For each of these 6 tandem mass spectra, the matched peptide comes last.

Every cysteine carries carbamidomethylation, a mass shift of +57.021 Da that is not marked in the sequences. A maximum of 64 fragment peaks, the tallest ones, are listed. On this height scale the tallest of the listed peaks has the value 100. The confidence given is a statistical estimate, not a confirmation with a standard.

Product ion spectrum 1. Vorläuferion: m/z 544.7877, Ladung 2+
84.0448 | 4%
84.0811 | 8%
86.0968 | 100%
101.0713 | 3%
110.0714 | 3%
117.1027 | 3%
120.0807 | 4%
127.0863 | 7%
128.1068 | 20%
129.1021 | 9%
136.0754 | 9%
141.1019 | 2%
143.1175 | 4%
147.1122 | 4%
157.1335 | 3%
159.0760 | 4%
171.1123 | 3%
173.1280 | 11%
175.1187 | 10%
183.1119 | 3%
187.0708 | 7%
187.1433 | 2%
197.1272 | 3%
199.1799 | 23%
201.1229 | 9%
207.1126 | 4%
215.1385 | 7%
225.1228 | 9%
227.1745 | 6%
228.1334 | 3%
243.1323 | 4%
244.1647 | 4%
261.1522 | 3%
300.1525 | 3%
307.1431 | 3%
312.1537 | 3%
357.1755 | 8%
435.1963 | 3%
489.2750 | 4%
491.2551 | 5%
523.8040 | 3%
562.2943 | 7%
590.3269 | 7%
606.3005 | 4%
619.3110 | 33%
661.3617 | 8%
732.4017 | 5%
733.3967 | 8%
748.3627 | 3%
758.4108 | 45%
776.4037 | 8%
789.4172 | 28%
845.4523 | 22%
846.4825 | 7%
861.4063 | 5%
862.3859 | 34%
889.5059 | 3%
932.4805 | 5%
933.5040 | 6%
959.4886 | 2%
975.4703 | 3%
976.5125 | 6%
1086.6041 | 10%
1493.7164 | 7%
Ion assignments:
- y1 +R, 175.12
- y5, 491.26
- y6 +A, 562.29
- y7 +G, 619.31
- y8 +L, 732.40
- y9 +G, 789.42
- b2 +DA, 187.07
- b3 +I, 300.15
- b4 +G, 357.18
- a2, 159.08
- internal GLG, 228.13
- immonium L/I, 86.10
Best hit: DAIGLGAATSGR (prob. 99%)
Calculated mass: 1087.5622 Da; Share of listed intensity explained: 36%

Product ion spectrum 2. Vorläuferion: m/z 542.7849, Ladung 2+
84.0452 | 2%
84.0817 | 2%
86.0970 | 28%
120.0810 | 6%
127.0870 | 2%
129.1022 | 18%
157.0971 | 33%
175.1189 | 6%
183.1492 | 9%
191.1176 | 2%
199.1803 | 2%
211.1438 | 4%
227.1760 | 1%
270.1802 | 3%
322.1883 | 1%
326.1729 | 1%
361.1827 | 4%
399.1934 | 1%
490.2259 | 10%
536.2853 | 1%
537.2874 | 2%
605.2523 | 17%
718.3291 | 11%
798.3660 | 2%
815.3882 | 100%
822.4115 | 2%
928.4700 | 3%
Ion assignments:
- y1 +R, 175.12
- y3 +AD, 361.18
- y4 +E, 490.23
- y7 +DLP, 815.39
- y8 +L, 928.47
- b2 +GV, 157.10
- b3 +L, 270.18
- y7-NH3, 798.37
- y7-H2O²⁺, 399.19
- a2, 129.10
- internal LP-CO, 183.15
- internal LP, 211.14
- internal DLP, 326.17
- immonium E-H2O, 84.05
- immonium L/I, 86.10
Best hit: GVLDLPEADR (prob. 99%)
Calculated mass: 1083.5560 Da; Share of listed intensity explained: 82%

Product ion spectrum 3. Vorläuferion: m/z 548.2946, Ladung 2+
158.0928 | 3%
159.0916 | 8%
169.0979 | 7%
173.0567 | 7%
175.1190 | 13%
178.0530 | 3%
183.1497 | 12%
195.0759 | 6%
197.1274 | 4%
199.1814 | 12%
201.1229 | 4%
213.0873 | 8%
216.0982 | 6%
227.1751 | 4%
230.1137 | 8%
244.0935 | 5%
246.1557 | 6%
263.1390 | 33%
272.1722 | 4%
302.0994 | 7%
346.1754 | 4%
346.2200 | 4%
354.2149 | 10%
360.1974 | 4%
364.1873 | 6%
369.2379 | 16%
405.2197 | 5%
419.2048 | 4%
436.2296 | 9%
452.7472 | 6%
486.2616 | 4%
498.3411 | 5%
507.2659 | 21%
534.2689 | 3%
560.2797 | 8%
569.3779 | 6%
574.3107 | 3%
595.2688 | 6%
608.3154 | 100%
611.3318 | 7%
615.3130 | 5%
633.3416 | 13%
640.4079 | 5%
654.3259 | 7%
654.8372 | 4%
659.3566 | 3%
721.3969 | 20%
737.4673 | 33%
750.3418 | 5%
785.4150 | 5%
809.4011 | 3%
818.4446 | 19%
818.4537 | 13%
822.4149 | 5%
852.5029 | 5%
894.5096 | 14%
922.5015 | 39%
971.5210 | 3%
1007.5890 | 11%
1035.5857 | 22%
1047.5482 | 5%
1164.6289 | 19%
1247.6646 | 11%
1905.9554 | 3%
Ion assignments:
- y1 +R, 175.12
- y2 +P, 272.17
- y4 +LL, 498.34
- y5 +A, 569.38
- y7 +PA, 737.47
- y7²⁺, 369.24
- y8 +D, 852.50
- b2 +GD, 173.06
- b3 +A, 244.09
- y1-NH3, 158.09
- a3, 216.10
Best hit: GDADPAALLPR (prob. 99%)
Calculated mass: 1094.5720 Da; Share of listed intensity explained: 15%

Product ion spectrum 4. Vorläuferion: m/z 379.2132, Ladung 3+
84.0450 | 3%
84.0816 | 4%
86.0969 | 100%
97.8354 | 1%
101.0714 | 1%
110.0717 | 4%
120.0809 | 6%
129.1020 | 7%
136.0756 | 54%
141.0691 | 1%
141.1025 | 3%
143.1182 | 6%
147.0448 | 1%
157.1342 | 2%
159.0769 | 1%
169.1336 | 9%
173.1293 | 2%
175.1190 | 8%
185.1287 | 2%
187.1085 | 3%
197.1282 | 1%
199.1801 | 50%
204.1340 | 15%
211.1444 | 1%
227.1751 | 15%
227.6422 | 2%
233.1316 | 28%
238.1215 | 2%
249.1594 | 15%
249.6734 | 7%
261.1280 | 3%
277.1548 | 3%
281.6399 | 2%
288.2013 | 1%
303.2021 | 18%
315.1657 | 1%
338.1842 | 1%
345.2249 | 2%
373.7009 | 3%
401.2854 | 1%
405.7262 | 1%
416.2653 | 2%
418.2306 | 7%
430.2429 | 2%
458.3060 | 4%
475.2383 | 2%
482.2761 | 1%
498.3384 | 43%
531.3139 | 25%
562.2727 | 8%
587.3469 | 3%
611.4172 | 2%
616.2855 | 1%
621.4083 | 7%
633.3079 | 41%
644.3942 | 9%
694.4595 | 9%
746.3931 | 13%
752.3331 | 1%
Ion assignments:
- y1 +R, 175.12
- y2 +Y, 338.18
- y3 +H, 475.24
- y3²⁺, 238.12
- y4 +S, 562.27
- y4²⁺, 281.64
- y5 +A, 633.31
- y6 +I, 746.39
- y6²⁺, 373.70
- y7²⁺ +L, 430.24
- b2 +YL, 277.15
- y5-NH3, 616.29
- a2, 249.16
- internal IA-CO, 157.13
- internal AS, 159.08
- internal IA, 185.13
- internal LL-CO, 199.18
- internal LL, 227.18
- immonium L/I, 86.10
- immonium H, 110.07
- immonium Y, 136.08
Best hit: YLLIASHYR (prob. 99%)
Calculated mass: 1134.6186 Da; Share of listed intensity explained: 58%

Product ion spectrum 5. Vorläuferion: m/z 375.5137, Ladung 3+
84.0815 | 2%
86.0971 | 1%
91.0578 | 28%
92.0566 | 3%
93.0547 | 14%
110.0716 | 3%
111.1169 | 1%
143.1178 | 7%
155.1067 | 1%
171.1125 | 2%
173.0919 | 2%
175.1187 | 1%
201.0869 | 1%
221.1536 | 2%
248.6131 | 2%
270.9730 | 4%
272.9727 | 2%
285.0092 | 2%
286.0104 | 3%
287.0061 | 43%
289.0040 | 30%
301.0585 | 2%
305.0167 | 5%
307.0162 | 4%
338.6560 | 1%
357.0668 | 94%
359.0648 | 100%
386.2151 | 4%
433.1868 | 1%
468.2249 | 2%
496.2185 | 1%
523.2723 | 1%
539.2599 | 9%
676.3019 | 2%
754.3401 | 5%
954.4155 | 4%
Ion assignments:
- y1 +R, 175.12
- y3 +PN, 386.22
- y4 +H, 523.27
- y6 +AC, 754.34
- y8 +AE, 954.42
- b2 +AV, 171.11
- y7-H2O²⁺, 433.19
- a2, 143.12
- immonium H, 110.07
Best hit: AVAEACHPNR (prob. 90%)
Calculated mass: 1123.5193 Da; Share of listed intensity explained: 7%

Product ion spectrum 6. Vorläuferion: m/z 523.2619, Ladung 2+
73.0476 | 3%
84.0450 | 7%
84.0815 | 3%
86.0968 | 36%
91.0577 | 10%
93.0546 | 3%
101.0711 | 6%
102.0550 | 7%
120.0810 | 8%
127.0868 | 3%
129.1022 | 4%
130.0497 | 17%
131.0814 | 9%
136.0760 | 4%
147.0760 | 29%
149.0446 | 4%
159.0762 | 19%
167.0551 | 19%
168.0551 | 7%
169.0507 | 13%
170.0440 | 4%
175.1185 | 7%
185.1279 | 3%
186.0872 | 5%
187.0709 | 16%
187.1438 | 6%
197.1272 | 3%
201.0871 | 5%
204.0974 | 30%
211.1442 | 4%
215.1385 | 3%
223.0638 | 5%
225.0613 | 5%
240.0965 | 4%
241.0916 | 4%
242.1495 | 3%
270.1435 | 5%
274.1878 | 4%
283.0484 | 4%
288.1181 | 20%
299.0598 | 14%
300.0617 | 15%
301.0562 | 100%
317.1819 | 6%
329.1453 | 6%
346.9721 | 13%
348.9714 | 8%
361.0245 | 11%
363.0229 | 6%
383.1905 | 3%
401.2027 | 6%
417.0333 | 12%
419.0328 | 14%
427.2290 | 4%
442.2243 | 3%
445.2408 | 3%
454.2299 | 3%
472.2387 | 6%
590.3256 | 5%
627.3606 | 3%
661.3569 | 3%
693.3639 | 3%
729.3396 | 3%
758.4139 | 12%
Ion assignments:
- y1 +Q, 147.08
- y2 +G, 204.10
- y3 +L, 317.18
- y4 +Q, 445.24
- b2 +SA, 159.08
- b3 +E, 288.12
- b4 +L, 401.20
- b5 +A, 472.24
- b7 +EQ, 729.34
- y1-NH3, 130.05
- y2-H2O, 186.09
- y2-NH3, 187.07
- y4-H2O, 427.23
- b4-H2O, 383.19
- b5-H2O, 454.23
- a2, 131.08
- internal AEQ, 329.15
- immonium E-H2O, 84.05
- immonium L/I, 86.10
- immonium Q, 101.07
- immonium E, 102.06
Best hit: SAELAEQLGQ (prob. 99%)
Calculated mass: 1044.5088 Da; Share of listed intensity explained: 39%

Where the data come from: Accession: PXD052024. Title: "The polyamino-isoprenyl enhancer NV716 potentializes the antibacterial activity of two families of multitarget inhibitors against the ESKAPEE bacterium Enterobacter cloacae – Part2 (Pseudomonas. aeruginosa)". The sample was sourced from Pseudomonas aeruginosa BWHPSA046. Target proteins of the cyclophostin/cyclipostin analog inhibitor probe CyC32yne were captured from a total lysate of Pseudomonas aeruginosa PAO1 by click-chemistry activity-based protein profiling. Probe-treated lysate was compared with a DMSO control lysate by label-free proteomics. Cleaved with trypsin. Run on Q Exactive Plus. Note that fragments of known charge are reported as if singly charged.